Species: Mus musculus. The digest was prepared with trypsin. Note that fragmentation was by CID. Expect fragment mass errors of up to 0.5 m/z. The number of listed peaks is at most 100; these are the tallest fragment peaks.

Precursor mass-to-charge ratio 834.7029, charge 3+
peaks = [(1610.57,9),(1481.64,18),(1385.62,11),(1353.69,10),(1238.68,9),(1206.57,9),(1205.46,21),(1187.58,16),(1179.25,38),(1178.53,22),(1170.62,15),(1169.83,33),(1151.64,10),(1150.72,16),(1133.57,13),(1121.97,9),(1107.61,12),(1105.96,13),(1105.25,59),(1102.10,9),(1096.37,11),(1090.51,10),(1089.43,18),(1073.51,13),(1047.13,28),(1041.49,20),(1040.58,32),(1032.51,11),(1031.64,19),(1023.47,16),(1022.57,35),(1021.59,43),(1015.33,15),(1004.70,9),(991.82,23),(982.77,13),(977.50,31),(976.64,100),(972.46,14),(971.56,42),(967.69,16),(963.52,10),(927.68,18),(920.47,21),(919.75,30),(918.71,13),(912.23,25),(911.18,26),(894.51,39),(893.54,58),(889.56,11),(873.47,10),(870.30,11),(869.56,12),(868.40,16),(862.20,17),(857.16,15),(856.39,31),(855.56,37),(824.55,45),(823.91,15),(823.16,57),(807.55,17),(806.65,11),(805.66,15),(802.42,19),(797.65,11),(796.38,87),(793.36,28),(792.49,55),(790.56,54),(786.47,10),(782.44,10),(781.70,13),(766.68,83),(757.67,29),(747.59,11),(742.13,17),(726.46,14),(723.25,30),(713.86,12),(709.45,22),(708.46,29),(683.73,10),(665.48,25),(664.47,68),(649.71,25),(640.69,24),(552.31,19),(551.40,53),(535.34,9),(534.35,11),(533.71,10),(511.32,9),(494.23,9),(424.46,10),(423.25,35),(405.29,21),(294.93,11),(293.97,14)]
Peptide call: IEGGS[Phospho]SNVFSM[Oxidation]FEQTQIQEFK (0.50); IEGGSS[Phospho]NVFSM[Oxidation]FEQTQIQEFK (0.50)
Observed mass: 2501.087 Da
Peaks accounted for (best match):
405.29  y3-H2O
423.25  y3
511.32  y8 2+
534.35  y4-NH3
551.40  y4
552.31  y4 M+1
649.71  y10 2+
664.47  y5
665.48  y5 M+1
723.25  y11 2+
726.46  b8-H3PO4
766.68  y12 2+
792.49  y6
793.36  y6 M+1
796.38  b14-H2O 2+ or a8
802.42  precursor-H3PO4 3+
805.66  b14 2+
873.47  b9-H3PO4
889.56  y14 2+
893.54  y7
894.51  y7 M+1
927.68  b17-H3PO4 2+
971.56  b9
972.46  b9 M+1
976.64  b17 2+
991.82  b18-H3PO4 2+
1021.59  y8
1031.64  b18-H2O 2+
1040.58  b18 2+
1073.51  y17 2+
1102.10  y18 2+
1105.25  b19 2+
1133.57  y9-NH3
1150.72  y9
1151.64  y9 M+1
1169.83  b20-H2O 2+
1178.53  b20 2+
1205.46  b11
1206.57  b11 M+1
1481.64  b13